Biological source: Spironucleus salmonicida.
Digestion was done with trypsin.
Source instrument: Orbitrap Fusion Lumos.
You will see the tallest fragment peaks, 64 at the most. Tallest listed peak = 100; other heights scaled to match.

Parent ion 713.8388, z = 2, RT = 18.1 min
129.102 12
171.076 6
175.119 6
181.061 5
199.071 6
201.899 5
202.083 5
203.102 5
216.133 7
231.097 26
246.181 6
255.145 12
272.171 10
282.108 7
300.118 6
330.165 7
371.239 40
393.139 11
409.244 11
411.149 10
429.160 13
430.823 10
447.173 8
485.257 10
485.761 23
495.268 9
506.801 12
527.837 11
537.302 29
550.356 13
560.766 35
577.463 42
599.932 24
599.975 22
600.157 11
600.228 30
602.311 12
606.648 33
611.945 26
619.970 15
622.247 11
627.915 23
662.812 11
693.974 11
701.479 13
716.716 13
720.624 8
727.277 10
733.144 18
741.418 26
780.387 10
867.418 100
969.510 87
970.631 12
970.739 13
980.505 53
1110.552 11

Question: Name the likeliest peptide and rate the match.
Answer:
#1 ESTEISNEQYVK 99%

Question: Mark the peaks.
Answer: {"y2": 246.181, "y3": 409.244, "y4": 537.302, "y6": 780.387, "y7": 867.418, "y8": 980.505, "b4": 447.173, "y1-18": 129.102, "b2-18": 199.071, "b3-18": 300.118, "b4-18": 429.160, "internal EIS": 330.165}

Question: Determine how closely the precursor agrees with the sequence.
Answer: Theoretical m/z = 713.8385, thus error = +0.5 ppm.

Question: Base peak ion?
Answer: The peak at m/z 867.418 belongs to y7, i.e. the last 7 residues (SNEQYVK), charge 1+.

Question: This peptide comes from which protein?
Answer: Uncharacterized protein (SS50377_14156, V6LYH7), residues 105 to 116.

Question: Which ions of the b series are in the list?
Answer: b4.